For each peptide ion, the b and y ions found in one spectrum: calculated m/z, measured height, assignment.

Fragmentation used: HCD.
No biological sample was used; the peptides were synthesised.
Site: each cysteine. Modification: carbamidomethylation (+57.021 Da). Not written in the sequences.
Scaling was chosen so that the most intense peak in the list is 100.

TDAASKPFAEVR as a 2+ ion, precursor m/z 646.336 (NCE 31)
175.12|7 y1;
217.08|17 b2;
274.19|17 y2;
288.12|27 b3;
359.16|7 b4;
359.70|3 y6++;
403.23|1 y3;
423.75|5 y7++;
446.19|6 b5;
467.26|2 y8++;
474.27|2 y4;
502.78|4 y9++;
538.30|22 y10++;
574.28|2 b6;
595.81|6 y11++;
621.34|3 y5;
718.39|100 y6;
846.48|13 y7;
933.52|24 y8;
1004.55|9 y9;
1018.48|2 b10;
1075.59|6 y10

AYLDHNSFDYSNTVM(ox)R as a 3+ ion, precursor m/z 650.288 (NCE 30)
175.12|18 y1;
235.11|43 b2;
322.15|20 y2;
362.18|3 y6++;
421.22|36 y3;
443.71|3 y7++;
522.27|42 y4;
532.23|22 b9++;
600.28|20 b5;
636.31|66 y5;
657.28|3 b11++;
714.32|22 b6;
723.35|80 y6;
801.34|32 y13++;
801.35|32 b7;
857.88|8 y14++;
886.41|24 y7;
948.42|15 b8;
1001.44|22 y8;
1063.45|100 b9;
1226.51|18 b10

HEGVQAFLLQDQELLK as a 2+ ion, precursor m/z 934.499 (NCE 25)
147.11|24 y1;
260.20|25 y2;
267.11|100 b2;
324.13|11 b3;
373.28|17 y3;
423.20|67 b4;
502.32|11 y4;
551.26|46 b5;
562.30|2 b10++;
622.29|52 b6;
630.38|41 y5;
683.84|7 b12++;
723.40|2 y12++;
745.41|26 y6;
748.36|53 b13++;
769.36|43 b7;
804.90|23 b14++;
861.45|12 b15++;
865.97|19 y15++;
873.47|45 y7;
882.45|52 b8;
986.55|53 y8;
995.53|47 b9;
1099.64|41 y9;
1123.59|21 b10;
1238.62|31 b11;
1246.70|42 y10;
1317.74|36 y11;
1366.68|5 b12;
1445.80|27 y12;
1495.72|12 b13;
1601.89|45 y14;
1608.80|11 b14;
1721.89|8 b15;
1730.93|5 y15

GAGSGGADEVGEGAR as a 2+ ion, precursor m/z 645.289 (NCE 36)
129.07|32 b2;
175.12|20 y1;
186.09|29 b3;
246.16|3 y2;
273.12|13 b4;
303.18|46 y3;
330.14|8 b5;
432.22|11 y4;
489.24|100 y5;
588.31|70 y6;
717.35|67 y7;
832.38|95 y8;
903.42|41 y9;
960.44|53 y10;
1017.46|98 y11;
1104.49|14 y12;
1161.51|18 y13

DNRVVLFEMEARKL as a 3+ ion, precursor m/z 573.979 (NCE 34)
132.10|20 y1;
230.08|2 b2;
244.17|4 y4++;
260.20|8 y2;
292.66|6 b5++;
308.69|4 y5++;
349.20|5 b6++;
374.21|14 y6++;
386.18|14 b3;
416.30|6 y3;
422.74|2 b7++;
438.73|7 y7++;
485.25|35 b4;
487.26|3 b8++;
487.34|54 y4;
512.27|8 y8++;
584.32|77 b5;
616.38|66 y5;
697.40|100 b6;
730.87|3 b12++;
747.42|84 y6;
794.92|6 b13++;
844.47|37 b7;
876.46|53 y7;
973.51|32 b8;
1023.53|24 y8;
1104.55|3 b9;
1136.61|5 y9